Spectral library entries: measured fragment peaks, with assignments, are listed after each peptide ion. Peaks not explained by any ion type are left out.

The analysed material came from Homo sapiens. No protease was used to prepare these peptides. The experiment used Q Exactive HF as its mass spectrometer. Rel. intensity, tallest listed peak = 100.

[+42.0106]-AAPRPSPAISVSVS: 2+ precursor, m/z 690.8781
185.092 | 9 <b2>
187.107 | 38 <y2-18>
205.119 | 13 <y2>
274.142 | 14 <y3-18>
360.197 | 8 <b7(2+)>
395.714 | 11 <b8(2+)>
438.251 | 8 <b4>
452.257 | 9 <b9(2+)>
486.768 | 19 <b10-18(2+)>
495.773 | 19 <b10(2+)>
622.333 | 15 <b6>
790.422 | 100 <b8>
903.504 | 86 <b9>
972.527 | 38 <b10-18>
990.543 | 34 <b10>
1061.612 | 21 <a11>
1089.613 | 14 <b11>
1158.633 | 57 <b12-18>
1176.654 | 14 <b12>
How sure: 0.99

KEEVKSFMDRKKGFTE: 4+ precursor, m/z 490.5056
148.060 | 74 <y1>
231.101 | 17 <y2-18>
249.109 | 29 <y2>
370.162 | 43 <b3-17>
387.188 | 18 <b3>
433.244 | 14 <y7(2+)>
468.238 | 14 <b4-18>
469.231 | 26 <b4-17>
481.752 | 21 <y8-18(2+)>
486.248 | 79 <b4>
547.281 | 17 <y9-18(2+)>
556.290 | 47 <y9(2+)>
629.828 | 41 <y10(2+)>
664.825 | 24 <y11-17(2+)>
673.331 | 100 <y11(2+)>
737.375 | 18 <y12(2+)>
How sure: 0.99